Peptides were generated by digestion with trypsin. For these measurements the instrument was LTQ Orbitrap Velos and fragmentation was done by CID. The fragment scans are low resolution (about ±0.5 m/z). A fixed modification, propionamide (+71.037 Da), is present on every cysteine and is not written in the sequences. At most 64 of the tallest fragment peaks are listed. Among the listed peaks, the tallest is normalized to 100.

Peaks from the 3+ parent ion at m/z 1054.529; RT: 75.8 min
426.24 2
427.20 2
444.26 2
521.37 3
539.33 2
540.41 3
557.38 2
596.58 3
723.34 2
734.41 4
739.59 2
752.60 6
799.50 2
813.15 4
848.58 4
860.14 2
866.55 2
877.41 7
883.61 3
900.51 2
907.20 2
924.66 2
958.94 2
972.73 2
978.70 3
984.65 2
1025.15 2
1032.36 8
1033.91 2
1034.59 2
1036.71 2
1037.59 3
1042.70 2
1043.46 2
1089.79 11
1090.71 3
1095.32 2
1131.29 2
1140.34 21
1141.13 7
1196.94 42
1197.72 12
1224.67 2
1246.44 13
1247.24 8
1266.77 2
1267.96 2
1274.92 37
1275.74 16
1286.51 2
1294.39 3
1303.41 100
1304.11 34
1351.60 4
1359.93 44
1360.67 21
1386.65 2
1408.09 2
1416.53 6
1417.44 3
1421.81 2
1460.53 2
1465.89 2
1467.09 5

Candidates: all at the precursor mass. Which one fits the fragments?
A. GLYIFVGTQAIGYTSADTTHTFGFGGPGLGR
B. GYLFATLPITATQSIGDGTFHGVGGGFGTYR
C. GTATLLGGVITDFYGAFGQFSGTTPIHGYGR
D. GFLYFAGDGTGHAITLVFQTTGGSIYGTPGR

Answer: C
Compare the matched b and y ions: 3 for A, 1 for B, 22 for C and 6 for D.

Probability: 99%
Annotated peaks: b6-H2O 539.33, b6 557.38, y7 799.50, y15 2+ 813.15, y16 2+ 848.58, b10 883.61, y20 2+ 1089.79, y21 2+ 1140.34, y22 2+ 1196.94, y23 2+ or b13 1246.44, y24 2+ 1274.92, y25 2+ 1303.41, y26 2+ 1359.93, y27 2+ 1416.53